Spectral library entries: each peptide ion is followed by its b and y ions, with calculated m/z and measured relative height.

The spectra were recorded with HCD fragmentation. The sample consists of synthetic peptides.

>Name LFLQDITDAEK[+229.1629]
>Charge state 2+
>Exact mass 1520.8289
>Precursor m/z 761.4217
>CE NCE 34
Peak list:
261.160; 60 b2
374.244; 11 b3
376.276; 37 y1
502.302; 4 b4
505.318; 25 y2
574.803; 2 y8 2+
576.355; 41 y3
617.329; 17 b5
631.346; 2 y9 2+
691.382; 42 y4
730.413; 3 b6
792.430; 100 y5
905.514; 26 y6
1020.541; 38 y7
1148.600; 12 y8
1261.684; 6 y9
$$$$

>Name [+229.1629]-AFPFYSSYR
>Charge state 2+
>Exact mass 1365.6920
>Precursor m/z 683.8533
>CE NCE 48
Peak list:
175.119; 44 y1
301.207; 100 b1
338.182; 9 y2
425.214; 6 y3
448.276; 74 b2
512.246; 6 y4
545.328; 7 b3
675.310; 4 y5
692.397; 16 b4
822.378; 2 y6
855.460; 1 b5
919.431; 5 y7
$$$$

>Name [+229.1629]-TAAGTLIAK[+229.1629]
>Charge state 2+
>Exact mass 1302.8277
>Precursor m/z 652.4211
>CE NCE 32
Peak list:
331.218; 73 b1
376.276; 80 y1
402.255; 68 b2
447.313; 100 y2
473.292; 70 b3
530.314; 26 b4
560.397; 64 y3
631.361; 53 b5
673.481; 43 y4
744.445; 66 b6
774.529; 24 y5
831.550; 70 y6
857.529; 60 b7
902.587; 51 y7
928.567; 35 b8
973.624; 48 y8
$$$$

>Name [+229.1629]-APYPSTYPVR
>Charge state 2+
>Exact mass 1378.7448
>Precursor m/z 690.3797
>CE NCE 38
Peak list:
175.119; 49 y1
301.207; 100 b1
371.240; 15 y3
398.260; 5 b2
410.222; 4 y7 2+
534.303; 9 y4
561.323; 31 b3
635.351; 5 y5
745.408; 8 b5
819.436; 39 y7
846.456; 24 b6
982.499; 9 y8
1009.519; 15 b7
1079.552; 80 y9
$$$$

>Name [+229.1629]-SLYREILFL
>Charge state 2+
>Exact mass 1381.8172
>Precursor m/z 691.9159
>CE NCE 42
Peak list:
132.102; 16 y1
279.170; 62 y2
317.202; 49 b1
375.229; 71 b4 2+
430.286; 87 b2
439.750; 100 b5 2+
496.292; 55 b6 2+
552.834; 36 b7 2+
593.350; 52 b3
626.369; 14 b8 2+
749.451; 3 b4
790.482; 7 y6
878.493; 9 b5
953.545; 10 y7
991.577; 9 b6
1066.630; 14 y8
1104.661; 6 b7
$$$$

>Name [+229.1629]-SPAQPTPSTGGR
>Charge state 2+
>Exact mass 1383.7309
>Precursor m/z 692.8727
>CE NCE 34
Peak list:
175.119; 12 y1
317.202; 100 b1
485.292; 12 b3
574.294; 12 y6
613.351; 50 b4
772.395; 62 y8
811.451; 25 b6
1068.543; 62 y11
$$$$

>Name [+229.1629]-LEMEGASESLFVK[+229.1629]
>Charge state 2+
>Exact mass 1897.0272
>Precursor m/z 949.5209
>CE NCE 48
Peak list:
343.254; 79 b1
376.276; 52 y1
472.297; 100 b2
475.344; 17 y2
603.337; 20 b3
622.413; 7 y3
732.380; 19 b4
735.497; 1 y4
789.401; 20 b5
822.529; 1 y5
860.439; 11 b6
947.471; 7 b7
1076.513; 5 b8
1163.545; 3 b9
$$$$

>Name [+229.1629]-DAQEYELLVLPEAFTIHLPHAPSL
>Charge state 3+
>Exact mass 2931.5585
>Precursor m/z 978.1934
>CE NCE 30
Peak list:
110.071; 3 immonium H
219.134; 5 y2
316.187; 51 y3
345.197; 5 b1
387.224; 16 y4
524.283; 5 y5
544.293; 5 b3
616.843; 5 y11 2+
621.336; 39 y6
652.362; 7 y12 2+
673.335; 26 b4
734.420; 13 y7
765.409; 56 y14 2+
821.951; 16 y15 2+
836.399; 15 b5
871.478; 25 y8
965.441; 100 b6
984.562; 3 y9
1078.525; 87 b7
1085.610; 8 y10
1100.080; 10 b17 2+
1156.622; 11 b18 2+
1191.609; 49 b8
1232.679; 10 y11
1273.678; 5 b20 2+
1290.678; 48 b9
1303.716; 5 y12
1309.197; 5 b21 2+
1403.762; 31 b10
1432.758; 5 y13
1529.811; 82 y14
1642.895; 11 y15
$$$$

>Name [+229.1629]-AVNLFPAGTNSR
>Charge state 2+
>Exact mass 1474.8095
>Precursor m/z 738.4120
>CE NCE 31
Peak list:
175.119; 20 y1
262.151; 4 y2
301.207; 52 b1
376.194; 5 y3
400.276; 44 b2
477.242; 1 y4
514.319; 41 b3
534.263; 6 y5
605.300; 5 y6
627.403; 63 b4
702.353; 83 y7
774.471; 100 b5
849.421; 45 y8
942.561; 10 b7
962.505; 19 y9
999.582; 5 b8
1076.548; 53 y10
1100.630; 6 b9
1175.617; 42 y11
1214.673; 4 b10
1301.705; 9 b11
$$$$

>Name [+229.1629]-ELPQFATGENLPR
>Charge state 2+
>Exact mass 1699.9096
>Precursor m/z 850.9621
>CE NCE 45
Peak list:
175.119; 18 y1
272.172; 23 y2
359.213; 100 b1
385.256; 5 y3
472.297; 34 b2
499.299; 11 y4
569.350; 4 b3
615.317; 7 y11 2+
628.341; 1 y5
685.363; 4 y6
697.408; 23 b4
786.410; 3 y7
844.477; 4 b5
857.448; 4 y8
915.514; 2 b6
1004.516; 3 y9
1132.575; 1 y10
1229.627; 4 y11
$$$$

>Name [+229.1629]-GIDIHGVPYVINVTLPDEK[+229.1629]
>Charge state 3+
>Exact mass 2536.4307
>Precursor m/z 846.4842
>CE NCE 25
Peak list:
359.203; 6 y4 2+
376.276; 4 y1
383.226; 1 b5 2+
411.737; 11 b6 2+
415.745; 3 y5 2+
461.271; 17 b7 2+
505.318; 8 y2
509.798; 2 b8 2+
515.303; 6 b3
591.329; 13 b9 2+
620.345; 2 y3
628.387; 2 b4
640.864; 32 b10 2+
697.406; 27 b11 2+
717.398; 100 y4
754.427; 43 b12 2+
765.446; 4 b5
803.961; 47 b13 2+
808.958; 9 y12 2+
822.467; 3 b6
830.482; 17 y5
854.485; 21 b14 2+
911.027; 10 b15 2+
921.536; 33 b7
931.530; 39 y6
1012.075; 1 y16 2+
1030.598; 7 y7
1144.641; 13 y8
1181.652; 1 b9
1257.725; 8 y9
1280.720; 2 b10
1356.794; 2 y10
1393.804; 2 b11
1616.910; 3 y12
$$$$

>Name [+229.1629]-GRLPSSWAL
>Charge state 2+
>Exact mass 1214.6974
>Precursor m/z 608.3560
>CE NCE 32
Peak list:
132.102; 11 y1
203.139; 23 y2
370.734; 7 b5 2+
389.218; 3 y3
414.250; 23 b6 2+
443.293; 8 b2
507.290; 58 b7 2+
542.809; 100 b8 2+
556.377; 6 b3
660.335; 7 y6
773.419; 3 y7
827.494; 9 b6
1013.573; 7 b7
1084.610; 3 b8
$$$$